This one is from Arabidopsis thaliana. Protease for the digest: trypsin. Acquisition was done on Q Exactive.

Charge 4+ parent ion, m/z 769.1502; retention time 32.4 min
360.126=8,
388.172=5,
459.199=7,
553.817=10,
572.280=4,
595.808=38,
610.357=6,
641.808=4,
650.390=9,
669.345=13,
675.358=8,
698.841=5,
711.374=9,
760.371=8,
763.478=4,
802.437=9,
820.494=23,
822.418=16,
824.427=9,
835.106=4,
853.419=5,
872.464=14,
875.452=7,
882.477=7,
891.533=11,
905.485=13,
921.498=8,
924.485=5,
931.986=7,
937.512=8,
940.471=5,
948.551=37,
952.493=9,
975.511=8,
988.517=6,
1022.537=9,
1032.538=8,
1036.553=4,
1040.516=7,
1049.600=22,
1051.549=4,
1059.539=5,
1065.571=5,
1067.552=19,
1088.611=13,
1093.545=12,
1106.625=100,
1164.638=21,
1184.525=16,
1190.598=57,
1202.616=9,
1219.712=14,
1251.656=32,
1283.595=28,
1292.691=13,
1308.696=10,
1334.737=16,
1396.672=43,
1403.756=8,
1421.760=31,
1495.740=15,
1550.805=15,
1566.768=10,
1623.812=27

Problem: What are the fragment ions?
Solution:
| m/z | ion |
|---|---|
| 650.390 | y5 |
| 763.478 | y6 +L |
| 820.494 | y7 +G |
| 891.533 | y8 +A |
| 948.551 | y9 +G |
| 1049.600 | y10 +T |
| 1106.625 | y11 +G |
| 553.817 | y11²⁺ |
| 1219.712 | y12 +I |
| 610.357 | y12²⁺ |
| 1334.737 | y13 +D |
| 1421.760 | y14 +S |
| 711.374 | y14²⁺ |
| 1550.805 | y15 +E |
| 1251.656 | y23²⁺ |
| 872.464 | y24³⁺ +I |
| 905.485 | y25³⁺ +V |
| 459.199 | b5 |
| 572.280 | b6 +I |
| 641.808 | b12²⁺ |
| 1088.611 | y11-H2O |
| 1403.756 | y14-H2O |
| 952.493 | y18-NH3²⁺ |
| 924.485 | b9-NH3 |

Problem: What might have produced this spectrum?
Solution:
1) AC[Carbamidomethyl]GAVIVNRPDELQESDIGTGAGLFEVKK [near certain]

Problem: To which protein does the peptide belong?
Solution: T-complex protein 1 subunit gamma (CCT3, Q84WV1), residues 326 to 354; the same sequence is also encoded elsewhere (other genes: 1).